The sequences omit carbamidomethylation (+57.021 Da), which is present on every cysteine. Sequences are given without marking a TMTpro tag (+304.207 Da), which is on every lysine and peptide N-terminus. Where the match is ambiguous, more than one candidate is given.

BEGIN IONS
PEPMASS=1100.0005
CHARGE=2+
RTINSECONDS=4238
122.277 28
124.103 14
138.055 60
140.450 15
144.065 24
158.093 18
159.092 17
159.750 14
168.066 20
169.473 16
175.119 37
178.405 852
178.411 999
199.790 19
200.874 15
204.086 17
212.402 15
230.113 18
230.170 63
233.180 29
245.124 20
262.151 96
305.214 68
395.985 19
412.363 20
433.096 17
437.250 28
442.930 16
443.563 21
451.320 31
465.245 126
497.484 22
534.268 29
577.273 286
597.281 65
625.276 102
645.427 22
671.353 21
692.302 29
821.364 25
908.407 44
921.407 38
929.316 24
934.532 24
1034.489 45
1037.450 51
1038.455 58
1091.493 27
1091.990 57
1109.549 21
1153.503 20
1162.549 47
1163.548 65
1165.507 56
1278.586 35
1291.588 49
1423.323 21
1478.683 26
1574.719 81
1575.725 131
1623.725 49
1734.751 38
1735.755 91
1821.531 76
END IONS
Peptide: CCPWEQLTQDWESR
Match confidence: confident, 99%
Modifications: only the fixed ones | Formula: C88[13C]7H140N24[15N]2O30S2 | Monoisotopic mass: 2197.9846 Da | Backbone bonds with an ion: 10 of 13 | Precursor neutral mass: 2197.986 Da | Residues the ladder does not order: P3-W4, T8-Q9, W11-E12
Ion assignments:
ion	m/z
y1+	175.119
y2+	262.151
y4+	577.273
y5+	692.302
y7+	921.407
y8+	1034.489
y9+	1162.549
y10+	1291.588
y12+	1574.719
y13+	1734.751
b1+	465.245
b2+	625.276
b4+	908.407
b5+	1037.450
b6+	1165.507
b7+	1278.586
y1-NH3+	158.093
y2-NH3+	245.124
a1+	437.250
a2+	597.281
precursor-NH3++	1091.493
Imm-W	159.092
whole tag	305.214
b5+ 13C	1038.455
precursor-NH3++ 13C	1091.990
y9+ 13C	1163.548
y12+ 13C	1575.725

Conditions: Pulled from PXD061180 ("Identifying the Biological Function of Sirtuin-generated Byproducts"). Sample from Homo sapiens. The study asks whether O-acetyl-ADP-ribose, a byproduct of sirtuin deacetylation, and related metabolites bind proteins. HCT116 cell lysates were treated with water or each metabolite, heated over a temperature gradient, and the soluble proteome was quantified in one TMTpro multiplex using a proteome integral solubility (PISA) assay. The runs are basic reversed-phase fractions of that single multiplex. Experimental condition: strain: HCT116; material: cell lysate; extract: soluble fraction after 48-58 °C heat gradient; multiplexed treatments: water control, O-acetyl-ADP-ribose, ADP-ribose, nicotinamide, NAD, AMP (1 mM each). Protein cleavage by trypsin. MS2 spectra: HCD, acquired on Orbitrap Fusion Lumos.